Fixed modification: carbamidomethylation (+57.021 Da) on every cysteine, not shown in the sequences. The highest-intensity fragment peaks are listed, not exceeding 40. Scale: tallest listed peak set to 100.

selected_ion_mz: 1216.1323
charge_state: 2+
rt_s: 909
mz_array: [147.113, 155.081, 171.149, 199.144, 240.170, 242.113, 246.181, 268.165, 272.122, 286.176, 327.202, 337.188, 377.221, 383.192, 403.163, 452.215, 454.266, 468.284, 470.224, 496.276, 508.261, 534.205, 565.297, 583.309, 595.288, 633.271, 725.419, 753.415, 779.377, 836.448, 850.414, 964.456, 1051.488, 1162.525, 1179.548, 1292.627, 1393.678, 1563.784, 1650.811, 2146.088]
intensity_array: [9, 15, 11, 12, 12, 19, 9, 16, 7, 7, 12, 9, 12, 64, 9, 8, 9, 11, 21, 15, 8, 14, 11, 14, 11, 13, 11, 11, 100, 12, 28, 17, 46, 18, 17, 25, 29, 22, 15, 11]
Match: VVSPGIDLSGLTLQSNAPSSMMVK (confidence 99%)
Monoisotopic mass: 2430.2498 Da
Intensity explained: 82%
Bond coverage: 16 of 23
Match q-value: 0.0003
Observed mass: 2430.250 Da
Residues the ladder does not order: P4-L8, G10-L11, P18-S19
Matched peaks: y_1 147.11, int(PG) 155.08, a_2 171.15, b_2 199.14, int(SPG) 242.11, y_2 246.18, b_3-H2O 268.17, int(PSS) 272.12, b_3 286.18, y_3 377.22, int(PGID) 383.19, int(PSSM) 403.16, int(PGIDL) 496.28, y_4 508.26, int(PSSMM) 534.21, int(PGIDLS) 583.31, y_5 595.29, int(PSSMMV) 633.27, y_7 779.38, y_8 850.41, y_9 964.46, y_10 1051.49, y_11-NH3 1162.53, y_11 1179.55, y_12 1292.63, y_13 1393.68, y_15 1563.78, y_16 1650.81, y_21 2146.09

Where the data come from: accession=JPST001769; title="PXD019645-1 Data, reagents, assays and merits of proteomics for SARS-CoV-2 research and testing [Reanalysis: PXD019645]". The proteins had been digested by trypsin. The spectra were recorded on Orbitrap Fusion Lumos.